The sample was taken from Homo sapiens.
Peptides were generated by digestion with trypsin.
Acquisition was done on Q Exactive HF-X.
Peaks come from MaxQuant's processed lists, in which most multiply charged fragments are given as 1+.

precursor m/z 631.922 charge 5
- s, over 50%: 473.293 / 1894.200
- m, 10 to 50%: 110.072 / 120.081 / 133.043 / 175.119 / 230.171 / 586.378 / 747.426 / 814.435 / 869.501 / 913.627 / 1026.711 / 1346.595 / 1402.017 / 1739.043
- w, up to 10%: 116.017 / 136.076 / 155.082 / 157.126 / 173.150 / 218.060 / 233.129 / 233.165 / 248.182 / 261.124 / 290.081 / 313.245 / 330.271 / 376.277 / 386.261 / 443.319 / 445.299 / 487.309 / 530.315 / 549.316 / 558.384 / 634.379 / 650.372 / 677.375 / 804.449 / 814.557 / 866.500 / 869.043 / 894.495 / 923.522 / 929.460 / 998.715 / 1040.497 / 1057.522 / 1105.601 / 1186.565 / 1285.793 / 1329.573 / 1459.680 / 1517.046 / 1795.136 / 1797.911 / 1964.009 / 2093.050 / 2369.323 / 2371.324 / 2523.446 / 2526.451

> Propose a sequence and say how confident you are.
DK[+229.1629]LC[+57.0215]GPYEK[+229.1629]FIC[+57.0215]EQDHQNFLR
Probability correct: 0.99

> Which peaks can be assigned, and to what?
- y1, 175.119
- y4, 549.316
- y5, 677.375
- y6, 814.435
- y7, 929.460
- y8, 1057.522
- y9, 1186.565
- y10, 1346.595
- y11, 1459.680
- y13, 1964.009
- y14, 2093.050
- b2, 473.293
- b3, 586.378
- y8-NH3, 1040.497
- y10-NH3, 1329.573
- a2, 445.299
- a3, 558.384
- int(EK[+229.1629]F), 634.379
- int(YEK[+229.1629]), 650.372
- int(PYEK[+229.1629]), 747.426
- int(PYEK[+229.1629]F), 894.495
- imm. H, 110.072
- imm. F, 120.081
- imm. C(cam), 133.043
- imm. Y, 136.076
- cleaved tag, 230.171

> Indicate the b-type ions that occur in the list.
b2 and b3.